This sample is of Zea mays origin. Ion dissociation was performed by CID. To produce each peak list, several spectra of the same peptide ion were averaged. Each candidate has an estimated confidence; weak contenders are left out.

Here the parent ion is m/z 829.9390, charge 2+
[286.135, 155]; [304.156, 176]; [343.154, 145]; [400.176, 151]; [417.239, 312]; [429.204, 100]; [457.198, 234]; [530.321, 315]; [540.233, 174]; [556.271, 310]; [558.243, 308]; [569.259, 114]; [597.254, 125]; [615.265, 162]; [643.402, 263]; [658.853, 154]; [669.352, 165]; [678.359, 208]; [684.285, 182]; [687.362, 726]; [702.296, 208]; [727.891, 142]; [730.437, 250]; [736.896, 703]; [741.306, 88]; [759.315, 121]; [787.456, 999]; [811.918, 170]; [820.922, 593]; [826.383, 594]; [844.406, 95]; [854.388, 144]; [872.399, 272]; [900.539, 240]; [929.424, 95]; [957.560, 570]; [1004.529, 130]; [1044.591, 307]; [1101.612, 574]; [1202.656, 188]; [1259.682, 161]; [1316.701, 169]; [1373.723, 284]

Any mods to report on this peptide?
Yes, list deamidation on N1.

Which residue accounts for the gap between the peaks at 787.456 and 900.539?
Taking the difference yields 113.083, in agreement with leucine or isoleucine (L/I), residue mass 113.084.

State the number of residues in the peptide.
The peptide has 18 residues.

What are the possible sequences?
* N[Deamidated]AVGGGTGSGLGSLLLER, probability 99%

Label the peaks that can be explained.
{"286.135": "b3+", "304.156": "y2+", "343.154": "b4+", "400.176": "b5+", "417.239": "y3+", "429.204": "a6+", "457.198": "b6+", "530.321": "y4+", "540.233": "b7-H2O+", "558.243": "b7+", "597.254": "b8-H2O+", "615.265": "b8+", "643.402": "y5+", "658.853": "y14++", "678.359": "y15-H2O++", "684.285": "b9-H2O+", "687.362": "y15++", "702.296": "b9+", "727.891": "y16-H2O++", "730.437": "y6+", "736.896": "y16++", "741.306": "b10-H2O+", "759.315": "b10+", "787.456": "y7+", "820.922": "prec-H2O++", "844.406": "a11+", "854.388": "b11-H2O+", "872.399": "b11+", "900.539": "y8+", "929.424": "b12+", "957.560": "y9+", "1044.591": "y10+", "1101.612": "y11+", "1202.656": "y12+", "1259.682": "y13+", "1316.701": "y14+", "1373.723": "y15+"}

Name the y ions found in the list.
y2, y3, y4, y5, y6, y7, y8, y9, y10, y11, y12, y13, y14, y15 and y16.

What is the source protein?
Tubulin alpha-2 chain (TUBA2, P14641), residues 139 to 156 (not unique: other genes encoding it, 4).

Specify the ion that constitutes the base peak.
The ion y7+ gives the peak at m/z 787.456; it corresponds to the last 7 residues (GSLLLER), charge 1+.